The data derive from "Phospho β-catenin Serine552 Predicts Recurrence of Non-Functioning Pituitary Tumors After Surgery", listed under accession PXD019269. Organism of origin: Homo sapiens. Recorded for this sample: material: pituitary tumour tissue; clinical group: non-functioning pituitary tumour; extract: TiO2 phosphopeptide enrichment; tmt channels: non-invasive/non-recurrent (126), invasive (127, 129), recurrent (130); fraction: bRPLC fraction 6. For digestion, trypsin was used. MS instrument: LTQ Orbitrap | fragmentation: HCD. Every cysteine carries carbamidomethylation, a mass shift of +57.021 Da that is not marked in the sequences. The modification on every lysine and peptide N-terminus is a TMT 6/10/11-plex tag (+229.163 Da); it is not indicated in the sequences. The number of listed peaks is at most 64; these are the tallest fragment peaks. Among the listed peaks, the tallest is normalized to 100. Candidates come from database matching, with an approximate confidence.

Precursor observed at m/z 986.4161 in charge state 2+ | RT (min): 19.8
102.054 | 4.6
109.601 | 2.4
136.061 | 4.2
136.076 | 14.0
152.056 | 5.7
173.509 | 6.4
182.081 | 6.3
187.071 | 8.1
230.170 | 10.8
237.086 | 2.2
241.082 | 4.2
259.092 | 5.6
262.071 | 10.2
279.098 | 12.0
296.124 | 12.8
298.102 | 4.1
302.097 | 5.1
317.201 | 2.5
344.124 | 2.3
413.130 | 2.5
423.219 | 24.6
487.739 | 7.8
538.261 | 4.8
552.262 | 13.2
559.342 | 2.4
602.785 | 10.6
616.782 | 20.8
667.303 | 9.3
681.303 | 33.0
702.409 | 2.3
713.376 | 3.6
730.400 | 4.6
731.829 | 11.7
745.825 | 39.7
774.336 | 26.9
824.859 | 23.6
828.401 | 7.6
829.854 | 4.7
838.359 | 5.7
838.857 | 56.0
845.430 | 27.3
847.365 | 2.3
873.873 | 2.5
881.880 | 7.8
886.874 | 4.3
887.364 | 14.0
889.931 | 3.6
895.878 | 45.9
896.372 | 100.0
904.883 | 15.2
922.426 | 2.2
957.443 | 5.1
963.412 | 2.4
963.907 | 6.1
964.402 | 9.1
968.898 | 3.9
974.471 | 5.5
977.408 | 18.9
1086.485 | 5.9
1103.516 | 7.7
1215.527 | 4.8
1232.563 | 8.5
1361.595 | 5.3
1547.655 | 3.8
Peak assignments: 102.054 E immonium; 136.076 Y immonium; 182.081 y1; 187.071 internal EG; 230.170 cleaved tag; 241.082 internal EE-H2O; 259.092 internal EE; 279.098 y2-NH3; 296.124 y2; 317.201 b1; 552.262 b7 2+; 616.782 b8 2+; 681.303 b9 2+; 702.409 a4; 713.376 b4-NH3; 730.400 b4; 745.825 b10 2+; 774.336 b11 2+; 828.401 b5-NH3; 829.854 b12-H2O 2+; 838.857 b12 2+; 845.430 b5; 886.874 b13-H2O 2+; 887.364 b13-NH3 2+; 895.878 b13 2+; 957.443 b6-NH3; 974.471 b6; 977.408 p-H2O 2+; 1086.485 b7-NH3; 1103.516 b7; 1215.527 b8-NH3; 1232.563 b8; 1361.595 b9; 1547.655 b11
Suggested sequence: SQREDEEEEEGENY 99%
Modified residues: only the fixed ones
Calculated monoisotopic mass: 1970.8180 Da
Precursor mass error: -0.2 ppm
Matched intensity: 60%
Bond coverage: 11 of 13
Source protein: Secretogranin-1 (CHGB, P05060)
Organism: Homo sapiens
Neutral mass: 1970.818 Da
Termini: one end was not made by the enzyme
Residues the ladder does not order: Q2-E4